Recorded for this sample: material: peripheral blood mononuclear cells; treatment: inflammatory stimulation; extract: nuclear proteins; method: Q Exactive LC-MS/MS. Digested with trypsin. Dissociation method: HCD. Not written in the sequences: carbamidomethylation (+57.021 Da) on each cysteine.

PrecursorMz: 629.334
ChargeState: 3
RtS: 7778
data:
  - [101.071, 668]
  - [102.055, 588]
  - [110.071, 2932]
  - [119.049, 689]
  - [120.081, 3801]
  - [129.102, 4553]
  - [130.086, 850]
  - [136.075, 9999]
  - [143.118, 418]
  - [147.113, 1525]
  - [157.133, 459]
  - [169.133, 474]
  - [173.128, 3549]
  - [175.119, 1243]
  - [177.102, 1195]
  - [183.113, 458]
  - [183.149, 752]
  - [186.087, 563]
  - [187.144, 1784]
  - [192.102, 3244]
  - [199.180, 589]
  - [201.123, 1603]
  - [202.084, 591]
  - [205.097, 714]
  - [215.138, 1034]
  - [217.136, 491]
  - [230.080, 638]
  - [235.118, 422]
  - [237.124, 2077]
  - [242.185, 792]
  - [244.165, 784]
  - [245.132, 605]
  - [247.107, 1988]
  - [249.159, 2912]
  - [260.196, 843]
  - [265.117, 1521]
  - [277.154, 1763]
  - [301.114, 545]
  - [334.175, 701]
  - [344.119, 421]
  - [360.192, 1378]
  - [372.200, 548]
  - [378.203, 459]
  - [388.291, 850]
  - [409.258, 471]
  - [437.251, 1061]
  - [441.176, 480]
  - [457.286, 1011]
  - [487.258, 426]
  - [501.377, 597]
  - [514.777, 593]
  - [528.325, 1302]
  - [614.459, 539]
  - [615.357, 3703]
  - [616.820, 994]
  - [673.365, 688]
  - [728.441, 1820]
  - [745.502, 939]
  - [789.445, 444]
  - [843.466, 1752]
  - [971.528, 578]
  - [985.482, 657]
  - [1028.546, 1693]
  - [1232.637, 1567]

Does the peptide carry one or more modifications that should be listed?
Modifications to report: none.

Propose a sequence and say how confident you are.
YTIYLGFGQDLSAGRPK
Assignment confidence: 0.99

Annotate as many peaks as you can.
101.07 imm. Q, 120.08 imm. F, 129.10 y1-H2O, 130.09 y1-NH3, 136.08 imm. Y, 147.11 y1, 173.13 LS-CO internal, 177.10 GF-CO internal, 183.11 LS-H2O internal, 186.09 GQ internal, 187.14 TI-CO internal, 201.12 LS internal, 205.10 GF internal, 215.14 TI internal, 237.12 a2, 244.17 y2, 247.11 b2-H2O, 249.16 IY-CO internal, 265.12 b2, 277.15 IY internal, 301.11 GQD internal, 334.18 YLG internal, 360.19 b3-H2O, 372.20 SAGR internal, 378.20 b3, 457.29 y4, 514.78 y10++, 528.33 y5, 615.36 y6, 616.82 y12++, 673.37 y13++, 728.44 y7, 843.47 y8, 971.53 y9, 1028.55 y10, 1232.64 y12

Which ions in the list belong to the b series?
b2 and b3.

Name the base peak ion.
Ion imm. Y is the peak at m/z 136.075: the immonium ion of tyrosine.